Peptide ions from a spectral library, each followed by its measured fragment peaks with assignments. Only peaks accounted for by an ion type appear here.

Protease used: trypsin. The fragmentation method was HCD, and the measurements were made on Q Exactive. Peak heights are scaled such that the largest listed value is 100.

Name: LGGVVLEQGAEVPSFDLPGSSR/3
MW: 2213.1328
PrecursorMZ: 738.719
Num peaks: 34
171.113 4 b2
175.119 12 y1
228.134 7 b3
252.132 10 y5^2
258.108 6 int. GAE
268.165 35 int. LPG
299.207 9 a4
313.188 5 int. GGVV
327.202 8 b4
386.165 5 int. EQGA
398.277 6 a5
406.205 6 y4
426.271 12 b5
447.186 28 int. PSFD
486.232 5 y5-NH3
503.257 82 y5
511.360 4 a6
531.764 58 y10^2
539.357 7 b6
560.272 10 int. PSFDL
581.296 5 y11^2
616.341 34 y6
668.392 9 b7
731.363 26 y7
796.457 8 b8
853.476 5 b9
878.436 22 y8
924.517 12 b10
965.468 28 y9
1035.544 4 b11-H2O
1044.511 11 y10-H2O
1053.557 32 b11
1062.521 100 y10
1152.623 16 b12
Posterior probability: 0.99

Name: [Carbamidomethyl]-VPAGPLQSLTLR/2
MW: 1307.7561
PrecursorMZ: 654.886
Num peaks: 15
101.071 7 imm. Q
129.102 87 a1
175.119 22 y1
226.118 10 int. PAG
226.154 8 a2
254.150 15 b2
325.187 10 b3
464.284 9 y8^2
492.794 7 y9^2
576.840 100 y11^2
589.365 12 y5
927.564 14 y8
984.581 31 y9
1055.624 30 y10
1152.672 37 y11
Posterior probability: 0.85